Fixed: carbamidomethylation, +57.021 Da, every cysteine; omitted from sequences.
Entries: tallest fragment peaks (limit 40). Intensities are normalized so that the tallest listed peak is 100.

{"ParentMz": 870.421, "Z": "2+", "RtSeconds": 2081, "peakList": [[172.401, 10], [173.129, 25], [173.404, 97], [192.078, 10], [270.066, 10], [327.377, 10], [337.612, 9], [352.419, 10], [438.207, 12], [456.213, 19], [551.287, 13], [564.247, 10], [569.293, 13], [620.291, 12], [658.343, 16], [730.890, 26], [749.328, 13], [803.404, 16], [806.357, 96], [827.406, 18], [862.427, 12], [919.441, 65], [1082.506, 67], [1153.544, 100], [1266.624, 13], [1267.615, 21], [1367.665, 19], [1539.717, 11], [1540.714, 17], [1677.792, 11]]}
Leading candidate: SLGDTIAYIGEGDDVSK 0.99
Matched intensity: 64%
Protein match: GIY-YIG domain-containing protein (FEAC_14220, A0A0D8FUK1)
Measured neutral mass: 1738.827 Da
Stretches of unproven order: S1-L2, G3-D4, G12-K17
Fragment annotation: y6 at 620.291 | y7 at 749.328 | y8 at 806.357 | y9 at 919.441 | y10 at 1082.506 | y11 at 1153.544 | y12 at 1266.624 | y13 at 1367.665 | y15 at 1539.717 | b7 at 658.343 | b5-H2O at 456.213 | b6-H2O at 569.293 | b8-H2O at 803.404 | a2 at 173.129 | y15 M+1 at 1540.714

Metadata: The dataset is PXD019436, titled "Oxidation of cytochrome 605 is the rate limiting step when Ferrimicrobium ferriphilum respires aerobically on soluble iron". Organism of origin: Ferrimicrobium acidiphilum DSM 19497. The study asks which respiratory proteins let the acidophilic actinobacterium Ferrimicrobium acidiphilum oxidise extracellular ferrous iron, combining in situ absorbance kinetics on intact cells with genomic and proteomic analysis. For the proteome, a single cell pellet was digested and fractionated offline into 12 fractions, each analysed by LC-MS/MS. The sample: strain: DSM 19497; material: cells. Cleaved with trypsin. Instrument: Orbitrap Fusion (fragmentation by HCD).